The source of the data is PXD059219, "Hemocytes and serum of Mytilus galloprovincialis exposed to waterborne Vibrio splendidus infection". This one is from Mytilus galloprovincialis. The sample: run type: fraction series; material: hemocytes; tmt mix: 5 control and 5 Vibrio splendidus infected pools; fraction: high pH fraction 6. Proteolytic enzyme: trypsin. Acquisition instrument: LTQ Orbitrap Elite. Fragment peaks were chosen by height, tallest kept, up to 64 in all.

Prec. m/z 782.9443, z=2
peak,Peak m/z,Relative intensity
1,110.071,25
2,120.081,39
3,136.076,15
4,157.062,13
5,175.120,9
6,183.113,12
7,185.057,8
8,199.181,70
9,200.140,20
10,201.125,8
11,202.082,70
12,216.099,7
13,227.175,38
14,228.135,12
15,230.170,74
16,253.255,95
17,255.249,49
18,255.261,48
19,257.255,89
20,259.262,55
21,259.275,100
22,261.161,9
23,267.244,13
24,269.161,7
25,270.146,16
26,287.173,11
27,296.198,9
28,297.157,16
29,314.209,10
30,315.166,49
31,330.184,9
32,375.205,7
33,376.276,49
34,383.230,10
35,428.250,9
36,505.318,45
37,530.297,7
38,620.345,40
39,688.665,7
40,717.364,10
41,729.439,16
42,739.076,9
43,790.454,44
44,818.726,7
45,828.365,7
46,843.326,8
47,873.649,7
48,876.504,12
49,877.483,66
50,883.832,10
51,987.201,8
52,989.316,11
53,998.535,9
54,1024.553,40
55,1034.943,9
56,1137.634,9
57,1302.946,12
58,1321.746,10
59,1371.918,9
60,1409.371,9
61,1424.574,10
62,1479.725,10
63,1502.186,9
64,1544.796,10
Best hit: LLSNLFSGLDEK(tmt) [99%]
PTMs: a TMT 6/10/11-plex tag on K12 | Source protein: Eukaryotic translation initiation factor 3 subunit M (MGAL_10B009980, A0A8B6FAS4) | Residues: 108-119
What each peak is: Imm-F 120.081, a2 199.181, b2 227.175, whole tag 230.170, b3-18 296.198, int LSN-18 297.157, b3 314.209, int LSN 315.166, int NLF 375.205, y1 376.276, b4 428.250, y2 505.318, y3 620.345, y5 790.454, y6 877.483, y7 1024.553, y8 1137.634